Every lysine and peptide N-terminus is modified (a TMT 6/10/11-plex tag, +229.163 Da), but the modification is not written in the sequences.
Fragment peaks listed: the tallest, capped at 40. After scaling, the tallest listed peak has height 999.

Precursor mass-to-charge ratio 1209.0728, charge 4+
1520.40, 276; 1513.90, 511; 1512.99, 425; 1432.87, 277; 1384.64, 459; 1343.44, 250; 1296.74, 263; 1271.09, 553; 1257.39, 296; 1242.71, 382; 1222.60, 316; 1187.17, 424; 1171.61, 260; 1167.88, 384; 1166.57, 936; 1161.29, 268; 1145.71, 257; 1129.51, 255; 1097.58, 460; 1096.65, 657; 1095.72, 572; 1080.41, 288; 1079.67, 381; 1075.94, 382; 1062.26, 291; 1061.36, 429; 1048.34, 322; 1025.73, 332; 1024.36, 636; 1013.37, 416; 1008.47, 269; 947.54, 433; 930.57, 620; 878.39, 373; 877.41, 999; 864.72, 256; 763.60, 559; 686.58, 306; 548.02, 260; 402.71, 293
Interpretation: NINDEDLTS[+79.9663]PLKELNGQS[+79.9663]PVQLSVDEIVAAM[+15.9949]NSEDQER isolated at M+1
Assignment confidence: uncertain
Could also be: NINDEDLTS[+79.9663]PLKELNGQSPVQLS[+79.9663]VDEIVAAM[+15.9949]NSEDQER isolated at M+1 - outside chance; NINDEDLT[+79.9663]SPLKELN[+0.9840]GQS[+79.9663]PVQLSVDEIVAAM[+15.9949]NSEDQER - outside chance; NINDEDLT[+79.9663]SPLKELNGQS[+79.9663]PVQLSVDEIVAAM[+15.9949]NSEDQER isolated at M+1 - outside chance
Neutral mass: 4832.262 Da (M+1 peak)
Peak labels (first sequence): 686.58 -> b4, 763.60 -> y6, 877.41 -> y7, 878.39 -> y7 iso1, 930.57 -> b6, 1024.36 -> y8, 1025.73 -> y18 2+ or b7-H2O, 1061.36 -> b14 2+, 1095.72 -> y9, 1166.57 -> y10, 1271.09 -> y22 2+, 1512.99 -> b22 2+

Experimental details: organism=Drosophila melanogaster. Conditions of this sample: material: mature oocytes and activated unfertilized eggs (mixed in TMT set); extract: global proteome (high-pH reversed-phase fractions combined); mixed conditions: control and calcineurin-perturbed germline, oocyte and activated egg. Digestion of the proteins employed trypsin. Instrument of acquisition: Orbitrap Fusion. Fragment tolerance: 0.5 m/z.